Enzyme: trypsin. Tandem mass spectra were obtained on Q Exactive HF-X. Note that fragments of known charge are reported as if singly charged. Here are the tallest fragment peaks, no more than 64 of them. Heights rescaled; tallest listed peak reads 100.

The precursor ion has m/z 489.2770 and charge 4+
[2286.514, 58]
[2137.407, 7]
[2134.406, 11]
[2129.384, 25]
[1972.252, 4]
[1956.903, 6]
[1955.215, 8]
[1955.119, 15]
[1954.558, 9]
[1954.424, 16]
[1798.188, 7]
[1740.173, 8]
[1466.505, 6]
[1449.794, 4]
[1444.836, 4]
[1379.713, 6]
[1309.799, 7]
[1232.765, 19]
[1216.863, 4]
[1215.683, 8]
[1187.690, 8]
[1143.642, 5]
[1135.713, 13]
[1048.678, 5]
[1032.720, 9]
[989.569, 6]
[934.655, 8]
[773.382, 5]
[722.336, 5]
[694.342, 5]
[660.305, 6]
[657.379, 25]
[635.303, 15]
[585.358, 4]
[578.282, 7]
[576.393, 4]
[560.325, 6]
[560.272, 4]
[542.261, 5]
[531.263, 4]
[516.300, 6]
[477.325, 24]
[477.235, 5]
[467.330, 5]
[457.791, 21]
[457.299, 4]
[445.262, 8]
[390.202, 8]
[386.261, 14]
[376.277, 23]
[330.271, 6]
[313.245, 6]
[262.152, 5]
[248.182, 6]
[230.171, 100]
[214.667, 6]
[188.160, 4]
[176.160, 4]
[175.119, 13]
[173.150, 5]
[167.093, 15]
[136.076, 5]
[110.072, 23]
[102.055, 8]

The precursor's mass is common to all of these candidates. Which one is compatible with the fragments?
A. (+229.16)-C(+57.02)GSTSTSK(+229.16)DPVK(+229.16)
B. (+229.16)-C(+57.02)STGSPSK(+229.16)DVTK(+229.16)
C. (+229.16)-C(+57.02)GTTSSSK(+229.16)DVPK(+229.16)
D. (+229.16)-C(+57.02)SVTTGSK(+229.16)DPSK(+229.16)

Best fit: B
Ion types: b and y; matched: 5 for A, 11 for B, 2 for C and 3 for D.

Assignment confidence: 98%
Annotation: whole tag 230.171, y1 376.277, b1 390.202, b2 477.235, y2 477.325, b3-H2O 560.272, y3 576.393, b3 578.282, b4 635.303, a5 694.342, b5 722.336, y5 1048.678, y6 1135.713, y7 1232.765